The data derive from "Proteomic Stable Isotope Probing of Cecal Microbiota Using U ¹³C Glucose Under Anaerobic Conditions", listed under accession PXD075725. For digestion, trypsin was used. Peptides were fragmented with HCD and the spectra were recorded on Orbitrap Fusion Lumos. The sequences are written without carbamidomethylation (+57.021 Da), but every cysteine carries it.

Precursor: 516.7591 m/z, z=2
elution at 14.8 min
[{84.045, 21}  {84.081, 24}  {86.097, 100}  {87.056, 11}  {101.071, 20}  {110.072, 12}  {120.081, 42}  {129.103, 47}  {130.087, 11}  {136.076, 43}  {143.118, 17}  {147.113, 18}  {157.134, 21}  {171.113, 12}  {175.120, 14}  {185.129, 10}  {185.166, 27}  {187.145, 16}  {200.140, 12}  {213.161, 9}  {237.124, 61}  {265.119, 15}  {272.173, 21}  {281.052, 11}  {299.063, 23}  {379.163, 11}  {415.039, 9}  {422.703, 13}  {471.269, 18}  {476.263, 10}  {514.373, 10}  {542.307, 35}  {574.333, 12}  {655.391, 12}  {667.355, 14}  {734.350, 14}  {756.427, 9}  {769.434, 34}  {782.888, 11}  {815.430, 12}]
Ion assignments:
y1 175.120
y2 272.173
y4 476.263
y6 734.350
b2 171.113
y7-H2O(2+) 422.703
a2 143.118
immonium E-H2O 84.045
immonium Q 101.071
immonium F 120.081
Best match: VAQEEGFPR
Match probability: 99%
Modified residues: none
Formula: C45H69N13O15
Calculated monoisotopic mass: 1031.5036 Da
Error: +0.0 ppm
Bonds covered: 5 of 8
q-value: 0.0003